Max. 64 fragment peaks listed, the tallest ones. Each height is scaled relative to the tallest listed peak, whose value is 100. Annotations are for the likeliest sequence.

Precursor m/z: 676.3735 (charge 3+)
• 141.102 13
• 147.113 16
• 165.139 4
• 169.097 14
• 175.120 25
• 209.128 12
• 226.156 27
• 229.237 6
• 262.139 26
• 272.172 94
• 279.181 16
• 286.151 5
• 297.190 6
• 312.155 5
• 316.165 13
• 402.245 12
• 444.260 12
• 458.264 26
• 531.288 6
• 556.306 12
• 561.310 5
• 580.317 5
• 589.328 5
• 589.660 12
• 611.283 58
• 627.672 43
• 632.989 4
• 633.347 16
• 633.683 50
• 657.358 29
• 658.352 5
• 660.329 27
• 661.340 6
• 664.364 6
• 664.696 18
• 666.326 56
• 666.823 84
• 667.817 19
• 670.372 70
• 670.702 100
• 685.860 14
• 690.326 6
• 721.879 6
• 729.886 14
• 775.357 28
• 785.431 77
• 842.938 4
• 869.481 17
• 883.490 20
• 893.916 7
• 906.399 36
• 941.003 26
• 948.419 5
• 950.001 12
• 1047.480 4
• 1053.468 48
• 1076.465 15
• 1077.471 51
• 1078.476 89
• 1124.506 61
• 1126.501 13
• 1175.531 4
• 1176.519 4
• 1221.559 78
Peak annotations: 147.113: y1 +K, 262.139: y2 +D, 458.264: y4 +PV, 286.151: b2 +ER, 685.860: b11²⁺, 785.431: b13²⁺ +AK, 883.490: b15²⁺ +PV, 941.003: b16²⁺ +D, 869.481: y8-H2O, 670.372: precursor-H2O³⁺, 670.702: precursor-NH3³⁺, 312.155: PVD internal
Sequences that fit:
#1 ERTHFTVRLTEAKPVDK 90%
Formula: C89H147N27O27
Theoretical neutral mass: 2026.0960 Da
Precursor error: +1.3 ppm
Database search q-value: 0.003
Protein's organism: Mus musculus
Precursor neutral mass: 2026.099 Da
Residues whose order the peaks leave open: E1-R2, T3-E11, A12-K13, P14-V15
Likely interfering peptide: KPAFMDEEVQR, charge 2, m/z 675.33; its peaks: 175.120: y1, 226.156: b2, 297.190: b3, 402.245: y3, 444.260: b4, 531.288: y4, 660.329: y5, 690.326: b6, 775.357: y6, 906.399: y7, 948.419: b8, 1047.480: b9, 1053.468: y8, 1124.506: y9, 1221.559: y10

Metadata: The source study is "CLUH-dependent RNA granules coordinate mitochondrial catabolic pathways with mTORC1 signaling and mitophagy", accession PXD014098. Derived from Mus musculus. Sample conditions: material: primary hepatocytes; genotype: liver-specific Cluh knockout. Proteins were digested with trypsin. Recorded with HCD fragmentation (instrument: Q Exactive).